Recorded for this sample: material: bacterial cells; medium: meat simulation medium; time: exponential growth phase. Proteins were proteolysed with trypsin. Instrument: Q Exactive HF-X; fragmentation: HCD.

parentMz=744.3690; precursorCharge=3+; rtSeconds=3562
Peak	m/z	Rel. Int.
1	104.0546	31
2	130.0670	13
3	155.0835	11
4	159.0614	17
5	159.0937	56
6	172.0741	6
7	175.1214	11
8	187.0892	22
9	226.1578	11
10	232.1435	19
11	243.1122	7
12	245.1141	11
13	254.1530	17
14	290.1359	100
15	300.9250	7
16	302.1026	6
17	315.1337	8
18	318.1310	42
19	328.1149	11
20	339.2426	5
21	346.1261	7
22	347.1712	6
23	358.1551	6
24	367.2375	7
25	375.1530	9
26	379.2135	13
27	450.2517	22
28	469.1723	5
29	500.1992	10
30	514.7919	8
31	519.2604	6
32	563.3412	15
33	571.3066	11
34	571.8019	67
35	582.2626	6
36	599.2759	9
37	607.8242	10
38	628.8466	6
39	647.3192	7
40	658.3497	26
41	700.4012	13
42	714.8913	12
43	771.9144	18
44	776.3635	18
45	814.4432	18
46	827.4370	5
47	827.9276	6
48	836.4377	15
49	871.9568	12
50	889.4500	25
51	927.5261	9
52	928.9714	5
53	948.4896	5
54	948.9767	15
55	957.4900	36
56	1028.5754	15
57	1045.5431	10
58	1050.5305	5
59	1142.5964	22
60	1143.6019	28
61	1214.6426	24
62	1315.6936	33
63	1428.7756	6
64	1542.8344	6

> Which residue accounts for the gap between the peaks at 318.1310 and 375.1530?
The peaks are 57.0220 apart, matching glycine (G) with residue mass 57.0215.

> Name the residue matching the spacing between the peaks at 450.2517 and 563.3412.
The peaks are 113.0895 apart, matching leucine or isoleucine (L/I) with residue mass 113.0841.

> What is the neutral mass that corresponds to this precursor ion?
The m/z less the proton mass (1.00728), all multiplied by 3, is 2230.085 Da.

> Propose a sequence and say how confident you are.
MWGNAENLTADTLNHLAGFR (confidence 0.99)

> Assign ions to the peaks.
175.1214: y1, 379.2135: y3, 450.2517: y4, 563.3412: y5, 700.4012: y6, 814.4432: y7, 927.5261: y8, 1028.5754: y9, 514.7919: y9++, 1143.6019: y10, 1214.6426: y11, 607.8242: y11++, 1315.6936: y12, 658.3497: y12++, 1428.7756: y13, 714.8913: y13++, 1542.8344: y14, 771.9144: y14++, 836.4377: y15++, 871.9568: y16++, 928.9714: y17++, 957.4900: y18++, 1050.5305: y19++, 318.1310: b2, 375.1530: b3, 827.4370: y15-H2O++, 827.9276: y15-NH3++, 948.4896: y18-H2O++, 948.9767: y18-NH3++, 290.1359: a2, 172.0741: int GN, 243.1122: int GNA, 315.1337: int NAE, 358.1551: int WGN, 104.0546: imm M, 159.0937: imm W

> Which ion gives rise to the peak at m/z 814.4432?
The peak at m/z 814.4432 is the ion y7, which here means the last 7 residues (NHLAGFR), charge 1+.